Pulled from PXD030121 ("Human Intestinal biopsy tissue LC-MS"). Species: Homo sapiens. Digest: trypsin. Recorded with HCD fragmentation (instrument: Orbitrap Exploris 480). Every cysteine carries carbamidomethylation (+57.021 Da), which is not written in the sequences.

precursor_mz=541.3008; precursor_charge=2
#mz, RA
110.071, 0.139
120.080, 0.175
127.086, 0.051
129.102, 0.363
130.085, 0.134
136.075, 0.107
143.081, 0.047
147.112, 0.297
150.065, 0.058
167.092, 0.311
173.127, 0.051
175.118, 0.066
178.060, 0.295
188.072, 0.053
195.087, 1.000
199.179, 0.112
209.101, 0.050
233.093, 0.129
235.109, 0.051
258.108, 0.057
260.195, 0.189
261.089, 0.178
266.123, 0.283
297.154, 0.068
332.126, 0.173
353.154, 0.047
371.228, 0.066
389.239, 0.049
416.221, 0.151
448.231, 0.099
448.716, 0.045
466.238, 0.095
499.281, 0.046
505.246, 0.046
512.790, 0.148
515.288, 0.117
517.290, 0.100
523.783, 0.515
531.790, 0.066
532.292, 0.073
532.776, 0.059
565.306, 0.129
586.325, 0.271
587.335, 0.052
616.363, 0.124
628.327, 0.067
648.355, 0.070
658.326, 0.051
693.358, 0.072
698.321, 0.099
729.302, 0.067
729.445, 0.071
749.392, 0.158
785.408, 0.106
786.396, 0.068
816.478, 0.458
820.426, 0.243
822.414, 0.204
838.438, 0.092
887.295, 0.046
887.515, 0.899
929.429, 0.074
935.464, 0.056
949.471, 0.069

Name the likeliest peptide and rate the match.
GHASLVQELK
Est. probability: 0.99

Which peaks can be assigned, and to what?
147.112 (y1), 260.195 (y2), 389.239 (y3), 517.290 (y4), 616.363 (y5), 729.445 (y6), 816.478 (y7), 887.515 (y8), 512.790 (y9(2+)), 195.087 (b2), 266.123 (b3), 353.154 (b4), 466.238 (b5), 565.306 (b6), 693.358 (b7), 129.102 (y1-18), 130.085 (y1-17), 371.228 (y3-18), 499.281 (y4-18), 448.231 (b5-18), 167.092 (a2), 532.292 (precursor-18(2+)), 209.101 (internal HA), 258.108 (internal QE), 110.071 (imm H)

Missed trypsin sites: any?
Zero.